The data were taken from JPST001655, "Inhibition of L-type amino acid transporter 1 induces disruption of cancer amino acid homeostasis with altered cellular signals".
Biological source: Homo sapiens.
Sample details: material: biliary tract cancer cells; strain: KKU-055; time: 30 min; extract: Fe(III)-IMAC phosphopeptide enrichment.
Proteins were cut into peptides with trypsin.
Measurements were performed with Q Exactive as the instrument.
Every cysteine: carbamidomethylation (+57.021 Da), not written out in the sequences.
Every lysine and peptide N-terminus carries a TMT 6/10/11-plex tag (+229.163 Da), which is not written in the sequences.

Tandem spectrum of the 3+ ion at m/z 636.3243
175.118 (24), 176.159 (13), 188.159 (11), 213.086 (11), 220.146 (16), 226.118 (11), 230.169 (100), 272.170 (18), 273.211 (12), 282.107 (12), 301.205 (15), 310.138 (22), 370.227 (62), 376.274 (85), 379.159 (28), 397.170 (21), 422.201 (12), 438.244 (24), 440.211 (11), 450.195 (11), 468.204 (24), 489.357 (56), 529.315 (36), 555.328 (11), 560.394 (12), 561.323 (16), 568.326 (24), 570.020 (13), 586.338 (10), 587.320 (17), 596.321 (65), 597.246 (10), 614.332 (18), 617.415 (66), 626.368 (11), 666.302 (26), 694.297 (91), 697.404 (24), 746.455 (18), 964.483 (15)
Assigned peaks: 376.274 = y1; 489.357 = y2; 560.394 = y3; 617.415 = y4; 746.455 = y5; 301.205 = b1; 468.204 = b2; 694.297 = b4; 370.227 = b2-H3PO4; 450.195 = b2-H2O; 596.321 = b4-H3PO4; 273.211 = a1; 440.211 = a2; 666.302 = a4; 213.086 = int. PD; 310.138 = int. PPD; 397.170 = int. PPDS; 597.246 = int. PPDSAE; 230.169 = cleaved tag
Matches:
1. AS(+79.97)PEPPDSAEGALK | 0.99
Monoisotopic mass: 1905.9491 Da; Share of listed intensity explained: 66%; Source protein: Probable E3 ubiquitin-protein ligase IRF2BPL (IRF2BPL, Q9H1B7); Protein positions: 546-559; Observed mass: 1905.951 Da; Order not fixed by the main ion series: P3-E4, P5-A9